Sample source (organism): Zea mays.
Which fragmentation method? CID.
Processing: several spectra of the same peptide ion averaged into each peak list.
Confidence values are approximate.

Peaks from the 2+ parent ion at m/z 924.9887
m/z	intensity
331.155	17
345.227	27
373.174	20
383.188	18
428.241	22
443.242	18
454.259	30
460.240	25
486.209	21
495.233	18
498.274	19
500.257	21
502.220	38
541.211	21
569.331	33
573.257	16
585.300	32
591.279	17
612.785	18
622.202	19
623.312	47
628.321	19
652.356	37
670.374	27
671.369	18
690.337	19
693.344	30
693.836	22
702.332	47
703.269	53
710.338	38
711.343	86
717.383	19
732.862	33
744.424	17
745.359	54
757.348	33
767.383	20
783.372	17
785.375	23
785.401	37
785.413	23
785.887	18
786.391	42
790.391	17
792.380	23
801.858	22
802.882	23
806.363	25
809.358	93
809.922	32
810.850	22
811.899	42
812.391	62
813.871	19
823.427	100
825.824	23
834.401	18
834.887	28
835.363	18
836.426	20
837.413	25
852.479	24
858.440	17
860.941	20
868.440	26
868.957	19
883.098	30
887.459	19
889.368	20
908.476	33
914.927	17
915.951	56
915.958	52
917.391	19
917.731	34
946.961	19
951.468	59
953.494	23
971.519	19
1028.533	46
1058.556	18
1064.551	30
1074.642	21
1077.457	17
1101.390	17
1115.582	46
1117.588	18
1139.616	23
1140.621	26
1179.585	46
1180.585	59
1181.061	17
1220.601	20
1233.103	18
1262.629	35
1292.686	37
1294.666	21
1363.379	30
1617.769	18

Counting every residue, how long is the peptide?
Number of residues: 17.

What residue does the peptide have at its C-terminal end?
Residue: arginine (R).

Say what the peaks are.
823.427 is y7 | 812.391 is y15²⁺ isotope | 951.468 is y8 | 1180.585 is y10 isotope | 915.958 is precursor-H2O²⁺ | 623.312 is y5 | 1179.585 is y10 | 811.899 is y15²⁺ | 710.338 is y6 | 785.401 is b8 | 652.356 is b7-H2O | 1292.686 is y11 | 732.862 is y13²⁺ | 1064.551 is y9 | 345.227 is y3 | 670.374 is b7 | 868.440 is y16²⁺ | 1140.621 is b11 isotope | 460.240 is y4 | 1139.616 is b11 | 802.882 is y15-H2O²⁺ | 500.257 is b5 | 767.383 is b8-H2O | 671.369 is b7 isotope | 783.372 is y14²⁺

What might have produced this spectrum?
LIGTDGLDIQLSYDGLR (confidence 99%)

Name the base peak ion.
m/z: 823.427 | Ion: y7 | Description: the last 7 residues (LSYDGLR), charge 1+